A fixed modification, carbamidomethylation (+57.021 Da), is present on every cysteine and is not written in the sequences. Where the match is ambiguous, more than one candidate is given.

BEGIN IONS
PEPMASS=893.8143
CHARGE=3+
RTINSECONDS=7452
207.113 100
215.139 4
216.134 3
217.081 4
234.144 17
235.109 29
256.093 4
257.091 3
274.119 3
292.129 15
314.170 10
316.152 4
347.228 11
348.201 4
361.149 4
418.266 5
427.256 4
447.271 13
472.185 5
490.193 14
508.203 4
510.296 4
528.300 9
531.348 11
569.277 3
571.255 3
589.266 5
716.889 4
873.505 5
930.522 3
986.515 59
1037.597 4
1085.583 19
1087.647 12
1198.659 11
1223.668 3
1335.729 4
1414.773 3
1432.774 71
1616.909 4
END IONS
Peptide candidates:
1) SFGSEVTIIEALPHLVPNEDIALSK (99%)
Chemical formula: C121H195N29O39
Monoisotopic mass: 2678.4167 Da
Precursor mass error: +1.6 ppm
Matched intensity: 88%
Measured neutral mass: 2678.421 Da
Order not fixed by the main ion series: S1-F2, S4-E5, V6-E10, A11-L12, P17-D20, S24-K25
Explained peaks: {"a2": 207.11, "internal-TI": 215.14, "y2-H2O": 216.13, "internal-SE": 217.08, "y2": 234.14, "b2": 235.11, "b3-H2O": 274.12, "b3": 292.13, "internal-IEA": 314.17, "internal-SEV": 316.15, "y3": 347.23, "internal-LPH": 348.20, "b4-H2O": 361.15, "y4": 418.27, "internal-IIEA": 427.26, "internal-PHLV": 447.27, "b5-H2O": 490.19, "b5": 508.20, "y5": 531.35, "b6-H2O": 589.27, "y13++": 716.89, "y9": 986.52, "y10": 1085.58, "y11": 1198.66, "y12": 1335.73, "y13-H2O": 1414.77, "y13": 1432.77, "y15": 1616.91}

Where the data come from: Sample source (organism): Microbacterium sp. Sample conditions: strain: Viu2A. The proteins had been digested by trypsin. Data acquired on Q Exactive HF.